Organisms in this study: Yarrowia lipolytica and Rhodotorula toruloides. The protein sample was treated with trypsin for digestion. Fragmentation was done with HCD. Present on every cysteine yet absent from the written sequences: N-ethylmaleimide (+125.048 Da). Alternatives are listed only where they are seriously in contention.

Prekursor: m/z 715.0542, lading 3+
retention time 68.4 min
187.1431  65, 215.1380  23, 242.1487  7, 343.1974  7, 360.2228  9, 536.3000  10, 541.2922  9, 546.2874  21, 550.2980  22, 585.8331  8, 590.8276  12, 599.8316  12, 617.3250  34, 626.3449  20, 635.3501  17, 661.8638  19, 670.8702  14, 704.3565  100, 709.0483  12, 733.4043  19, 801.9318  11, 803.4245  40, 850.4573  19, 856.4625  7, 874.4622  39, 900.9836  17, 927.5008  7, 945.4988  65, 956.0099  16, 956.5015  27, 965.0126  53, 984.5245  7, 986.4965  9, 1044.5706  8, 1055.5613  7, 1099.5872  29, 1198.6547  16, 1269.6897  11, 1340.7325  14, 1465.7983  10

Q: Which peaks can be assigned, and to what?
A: 704.3565 -> y8; 187.1431 -> a2; 945.4988 -> y11; 965.0126 -> y20(2+); 803.4245 -> y9; 874.4622 -> y10; 617.3250 -> y7; 1099.5872 -> b10; 956.5015 -> y20-NH3(2+); 215.1380 -> b2; 550.2980 -> b10(2+); 546.2874 -> y6; 626.3449 -> b12-H2O(2+); 733.4043 -> y16(2+); 850.4573 -> y18(2+); 661.8638 -> b13-H2O(2+); 635.3501 -> b12(2+); 900.9836 -> y19(2+); 956.0099 -> y20-H2O(2+); 1198.6547 -> b11; 670.8702 -> b13(2+); 1340.7325 -> b13; 599.8316 -> b11(2+); 709.0483 -> precursor-H2O(3+); 590.8276 -> b11-H2O(2+); 1269.6897 -> b12; 801.9318 -> y17(2+); 1465.7983 -> y16; 360.2228 -> y4; 541.2922 -> b5; 986.4965 -> b9; 1044.5706 -> y12; 343.1974 -> b3; 242.1487 -> LQ internal

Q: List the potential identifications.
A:
* TLQTPHPPNLVAAVSAADAAAK (confidence 99%)

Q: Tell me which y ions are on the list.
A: y4, y6, y7, y8, y9, y10, y11, y12, y16, y17, y18, y19 and y20.

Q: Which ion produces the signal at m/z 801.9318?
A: Peak at m/z 801.9318, assigned y17(2+): the last 17 residues (HPPNLVAAVSAADAAAK), charge 2+.

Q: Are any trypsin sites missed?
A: None were missed.

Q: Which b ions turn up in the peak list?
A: b2, b3, b5, b9, b10, b11, b12 and b13.